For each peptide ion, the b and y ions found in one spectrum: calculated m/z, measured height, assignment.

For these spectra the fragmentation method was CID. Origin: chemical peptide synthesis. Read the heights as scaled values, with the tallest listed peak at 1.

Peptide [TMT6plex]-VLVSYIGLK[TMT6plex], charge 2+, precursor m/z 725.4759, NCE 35
329.239; 0.51 b1+
330.236; 0.05 y4++
376.276; 0.36 y1+
442.323; 0.71 b2+
489.360; 0.15 y2+
541.391; 0.62 b3+
546.381; 0.84 y3+
628.423; 0.32 b4+
659.465; 0.48 y4+
791.486; 0.32 b5+
822.529; 0.35 y5+
904.570; 0.43 b6+
909.561; 1.00 y6+
961.592; 0.23 b7+
1008.629; 0.50 y7+
1074.676; 0.15 b8+
1121.713; 0.59 y8+

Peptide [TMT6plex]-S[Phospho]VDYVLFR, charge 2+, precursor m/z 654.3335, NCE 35
322.187; 0.07 y2+
397.169; 0.13 b1+
435.271; 0.19 y3+
496.237; 0.01 b2+
534.340; 0.12 y4+
611.264; 0.42 b3+
697.403; 1.00 y5+
774.327; 0.10 b4+
812.430; 0.17 y6+
873.396; 0.19 b5+
911.499; 0.22 y7+
986.480; 0.13 b6+
1133.548; 0.08 b7+

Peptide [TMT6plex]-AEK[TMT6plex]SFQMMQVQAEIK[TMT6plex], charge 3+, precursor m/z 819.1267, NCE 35
301.207; 0.06 b1+
345.223; 0.02 y4++
376.276; 0.31 y1+
394.258; 0.01 b3++
409.253; 0.01 y5++
430.250; 0.07 b2+
437.774; 0.03 b4++
458.787; 0.12 y6++
489.360; 0.27 y2+
511.308; 0.03 b5++
575.337; 0.24 b6++
588.336; 0.02 y8++
618.402; 0.25 y3+
640.857; 0.38 b7++
689.440; 0.45 y4+
706.378; 0.44 b8++
717.886; 0.03 y10++
770.407; 1.00 b9++
787.508; 0.44 b3+
791.420; 0.12 y11++
874.540; 0.04 b4+
883.970; 0.40 b11++
916.567; 0.24 y6+
919.489; 0.22 b12++
984.010; 0.26 b13++
1013.565; 0.08 y13++
1021.608; 0.03 b5+
1040.552; 0.18 b14++
1044.625; 0.12 y7+
1149.667; 0.44 b6+
1175.666; 0.06 y8+
1280.707; 0.05 b7+
1306.706; 0.05 y9+
1411.748; 0.04 b8+
1434.765; 0.02 y10+
1539.806; 0.02 b9+
1638.875; 0.02 b10+

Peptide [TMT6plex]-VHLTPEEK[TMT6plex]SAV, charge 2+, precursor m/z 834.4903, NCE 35
329.239; 0.24 b1+
466.298; 0.33 b2+
579.382; 0.35 b3+
633.413; 0.14 y4+
670.375; 0.15 y10++
680.429; 0.39 b4+
696.916; 0.20 b8++
740.432; 0.15 b9++
762.456; 0.18 y5+
775.951; 0.42 b10++
777.482; 0.04 b5+
891.498; 0.03 y6+
906.525; 0.07 b6+
988.551; 1.00 y7+
1035.567; 0.09 b7+
1089.599; 0.59 y8+
1202.683; 0.27 y9+
1339.742; 0.31 y10+

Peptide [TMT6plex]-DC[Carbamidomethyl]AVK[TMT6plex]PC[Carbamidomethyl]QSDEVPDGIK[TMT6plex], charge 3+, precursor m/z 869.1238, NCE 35
345.197; 0.11 b1+
376.276; 0.15 y1+
379.734; 0.01 y5++
489.360; 0.03 y2+
505.228; 0.04 b2+
516.799; 0.25 b5++
546.381; 0.63 y3+
565.326; 0.01 b6++
576.265; 0.06 b3+
645.341; 0.04 b7++
661.408; 0.04 y4+
675.333; 0.12 b4+
709.370; 0.05 b8++
738.864; 0.03 y11++
752.886; 0.07 b9++
758.461; 0.76 y5+
787.390; 0.05 y12++
810.400; 0.86 b10++
857.529; 0.11 y6+
874.921; 0.50 b11++
924.455; 1.00 b12++
966.019; 0.10 y13++
972.982; 0.01 b13++
986.572; 0.20 y7+
1015.553; 0.03 y14++
1030.495; 0.79 b14++
1032.591; 0.19 b5+
1051.072; 0.03 y15++
1059.006; 0.05 b15++
1101.599; 0.05 y8+
1115.548; 0.09 b16++
1131.087; 0.17 y16++
1188.631; 0.12 y9+
1573.773; 0.07 y12+
1619.792; 0.02 b10+
1847.903; 0.01 b12+

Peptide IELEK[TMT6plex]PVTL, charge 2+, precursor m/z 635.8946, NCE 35
233.150; 0.07 y2+
243.134; 0.07 b2+
356.218; 0.03 b3+
421.763; 0.02 b5++
429.271; 0.40 y4+
458.289; 0.07 y6++
470.289; 0.03 b6++
485.261; 0.10 b4+
514.831; 0.48 y7++
519.823; 0.39 b7++
570.347; 1.00 b8++
579.353; 0.44 y8++
786.529; 0.11 y5+
842.518; 0.58 b5+
915.571; 0.11 y6+
1028.655; 0.07 y7+
1038.640; 0.08 b7+

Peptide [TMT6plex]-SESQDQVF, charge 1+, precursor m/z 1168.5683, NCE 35
446.245; 0.13 b2+
533.277; 0.07 b3+
661.335; 0.12 b4+
776.362; 1.00 b5+
904.421; 0.56 b6+
1003.489; 0.44 b7+

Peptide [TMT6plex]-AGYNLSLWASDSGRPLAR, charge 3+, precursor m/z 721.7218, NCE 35
228.650; 0.02 y4++
246.156; 0.02 y2+
301.207; 0.07 b1+
335.211; 0.03 y6++
358.229; 0.05 b2+
359.240; 0.02 y3+
378.727; 1.00 y7++
436.241; 0.04 y8++
456.293; 0.38 y4+
479.757; 0.03 y9++
515.275; 0.04 y10++
521.292; 0.07 b3+
608.315; 0.06 y11++
612.394; 0.03 y5+
635.335; 0.23 b4+
664.857; 0.05 y12++
669.415; 0.06 y6+
708.373; 0.10 y13++
748.419; 0.12 b5+
756.448; 0.13 y7+
764.915; 0.03 y14++
821.937; 0.07 y15++
835.451; 0.20 b6+
854.436; 0.47 b14++
871.474; 0.04 y8+
902.963; 0.04 b15++
903.468; 0.07 y16++
931.979; 0.19 y17++
948.535; 0.38 b7+
958.506; 0.07 y9+
959.505; 0.17 b16++
995.023; 0.34 b17++
1029.544; 0.03 y10+
1134.615; 0.05 b8+
1205.652; 0.04 b9+
1407.711; 0.24 b11+
1551.764; 0.01 b13+

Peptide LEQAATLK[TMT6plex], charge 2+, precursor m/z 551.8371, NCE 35
243.134; 0.03 b2+
371.193; 0.10 b3+
376.276; 1.00 y1+
430.774; 0.35 y6++
442.230; 0.15 b4+
489.360; 0.48 y2+
495.295; 0.05 y7++
513.267; 0.44 b5+
590.407; 0.58 y3+
614.314; 0.27 b6+
661.445; 0.23 y4+
727.398; 0.39 b7+
732.482; 0.15 y5+
860.540; 0.04 y6+

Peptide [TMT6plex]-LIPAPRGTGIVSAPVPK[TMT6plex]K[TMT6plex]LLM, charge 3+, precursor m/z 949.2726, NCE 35
343.254; 0.20 b1+
456.338; 0.27 b2+
545.875; 0.04 y5++
594.401; 0.35 y6++
603.382; 0.05 b10++
624.428; 0.07 b4+
643.935; 0.01 y7++
652.916; 0.11 b11++
692.462; 0.29 y8++
696.432; 0.28 b12++
727.980; 0.15 y9++
731.951; 0.44 b13++
733.484; 0.17 y4+
771.496; 0.09 y10++
780.477; 0.17 b14++
821.031; 0.04 y11++
830.011; 0.32 b15++
877.582; 0.05 b6+
878.538; 0.04 b16++
906.083; 0.17 y13++
934.604; 0.15 b7+
956.607; 0.03 y14++
985.118; 0.04 y15++
1035.651; 0.03 b8+
1057.167; 0.08 b17++
1063.168; 0.03 y16++
1090.742; 0.01 y5+
1092.673; 0.04 b9+
1111.695; 0.08 y17++
1147.213; 0.01 y18++
1187.795; 0.64 y6+
1195.740; 1.00 y19++
1205.757; 0.09 b10+
1235.796; 0.04 b18++
1252.282; 0.31 y20++
1286.863; 0.07 y7+
1292.338; 0.25 b19++
1304.825; 0.07 b11+
1348.880; 0.03 b20++
1383.916; 0.25 y8+
1391.857; 0.05 b12+
1454.953; 0.04 y9+
1462.894; 0.15 b13+
1541.985; 0.05 y10+
1641.054; 0.03 y11+
1659.016; 0.13 b15+

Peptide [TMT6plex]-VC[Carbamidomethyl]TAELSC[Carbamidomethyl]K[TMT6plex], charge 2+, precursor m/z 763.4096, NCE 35
329.239; 0.46 b1+
376.276; 0.25 y1+
489.269; 0.31 b2+
536.306; 0.38 y2+
590.317; 0.26 b3+
623.338; 0.75 y3+
661.354; 0.36 b4+
736.422; 0.76 y4+
790.397; 0.75 b5+
865.465; 0.41 y5+
903.481; 0.52 b6+
936.502; 0.44 y6+
990.513; 0.24 b7+
1037.550; 0.41 y7+
1150.543; 0.10 b8+
1197.581; 1.00 y8+

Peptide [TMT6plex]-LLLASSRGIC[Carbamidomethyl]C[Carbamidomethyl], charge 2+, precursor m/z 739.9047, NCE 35
339.079; 0.21 y2+
343.254; 0.72 b1+
376.663; 0.02 y6++
452.163; 0.02 y3+
455.697; 0.08 y8++
456.338; 0.77 b2+
485.816; 0.26 b7++
509.185; 0.03 y4+
512.239; 0.01 y9++
514.327; 0.15 b8++
568.781; 0.07 y10++
569.422; 0.61 b3+
570.869; 0.29 b9++
640.460; 0.49 b4+
650.884; 0.76 b10++
665.286; 0.10 y5+
727.492; 0.18 b5+
752.318; 0.15 y6+
814.524; 0.07 b6+
839.350; 0.48 y7+
910.387; 0.91 y8+
970.625; 0.08 b7+
1023.471; 0.89 y9+
1027.646; 0.04 b8+
1136.555; 1.00 y10+
1140.730; 0.14 b9+
1300.761; 0.03 b10+

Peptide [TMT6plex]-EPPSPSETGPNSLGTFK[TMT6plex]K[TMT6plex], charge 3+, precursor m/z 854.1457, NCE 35
359.213; 0.15 b1+
376.276; 0.03 y1+
440.805; 0.01 y3++
456.266; 0.02 b2+
491.328; 0.02 y4++
519.839; 0.05 y5++
576.381; 0.03 y6++
619.897; 0.03 y7++
640.350; 0.07 b4+
725.445; 0.09 y9++
733.534; 0.03 y2+
753.956; 0.10 y10++
804.480; 0.10 y11++
824.435; 0.02 b6+
869.001; 0.02 y12++
880.602; 0.03 y3+
912.517; 0.02 y13++
953.478; 0.06 b7+
961.043; 0.14 y14++
981.650; 0.03 y4+
1004.559; 0.06 y15++
1038.671; 0.14 y5+
1053.086; 0.09 y16++
1054.525; 0.04 b8+
1093.081; 0.13 b17++
1101.612; 1.00 y17++
1111.547; 0.05 b9+
1151.755; 0.03 y6+
1238.787; 0.02 y7+
1449.883; 0.01 y9+
1506.904; 0.02 y10+

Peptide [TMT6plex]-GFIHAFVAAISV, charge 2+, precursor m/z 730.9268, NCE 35
451.758; 0.06 b6++
501.292; 0.08 b7++
536.811; 0.25 b8++
572.329; 1.00 b9++
628.871; 0.33 b10++
672.387; 0.18 b11++
684.403; 0.02 b4+
706.413; 0.01 y7+
755.440; 0.02 b5+
902.509; 0.02 b6+
1001.577; 0.04 b7+
1072.614; 0.01 b8+
1143.651; 0.01 b9+